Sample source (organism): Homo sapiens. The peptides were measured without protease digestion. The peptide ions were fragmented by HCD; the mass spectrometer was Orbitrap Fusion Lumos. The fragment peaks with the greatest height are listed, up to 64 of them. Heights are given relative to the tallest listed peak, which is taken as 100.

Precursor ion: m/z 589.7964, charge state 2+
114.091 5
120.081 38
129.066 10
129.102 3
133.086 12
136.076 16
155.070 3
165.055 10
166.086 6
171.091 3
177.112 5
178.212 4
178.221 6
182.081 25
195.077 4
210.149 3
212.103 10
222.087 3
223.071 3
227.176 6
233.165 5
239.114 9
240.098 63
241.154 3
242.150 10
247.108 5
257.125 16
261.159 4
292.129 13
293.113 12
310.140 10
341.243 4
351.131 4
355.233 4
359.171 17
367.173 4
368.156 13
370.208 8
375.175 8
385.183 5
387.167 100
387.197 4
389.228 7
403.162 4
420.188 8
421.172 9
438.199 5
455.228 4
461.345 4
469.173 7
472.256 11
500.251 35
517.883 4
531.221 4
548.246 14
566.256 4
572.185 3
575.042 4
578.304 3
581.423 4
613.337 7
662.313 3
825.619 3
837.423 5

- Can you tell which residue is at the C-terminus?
  Y (tyrosine).

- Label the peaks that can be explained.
  182.081 -> y1 +Y | 310.140 -> y2 +Q | 438.199 -> y3 +Q | 566.256 -> y4 +Q | 240.098 -> b2 +[Gln->pyro-Glu]-QQ | 387.167 -> b3 +F | 500.251 -> b4 +L | 613.337 -> b5 +I | 292.129 -> y2-H2O | 293.113 -> y2-NH3 | 420.188 -> y3-H2O | 421.172 -> y3-NH3 | 548.246 -> y4-H2O | 662.313 -> y5-NH3 | 222.087 -> b2-H2O | 223.071 -> b2-NH3 | 212.103 -> a2 | 359.171 -> a3 | 472.256 -> a4 | 227.176 -> internal-LI | 233.165 -> internal-FL-CO | 242.150 -> internal-IQ | 257.125 -> internal-QQ | 261.159 -> internal-FL | 355.233 -> internal-LIQ | 370.208 -> internal-IQQ | 385.183 -> internal-QQQ | 120.081 -> Imm-F | 136.076 -> Imm-Y

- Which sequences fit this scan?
  #1 [Gln->pyro-Glu]-QQFLIQQQY, probability 99%

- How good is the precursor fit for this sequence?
  By calculation the m/z is 589.7957, which means an error of +1.2 ppm.

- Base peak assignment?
  You are looking at b3 at m/z 387.167, which corresponds to the first 3 residues (QQF), charge 1+.

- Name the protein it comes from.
  GRB10-interacting GYF protein 2 (GIGYF2, Q6Y7W6), residues 628 to 636.

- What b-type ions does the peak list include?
  b2, b3, b4 and b5.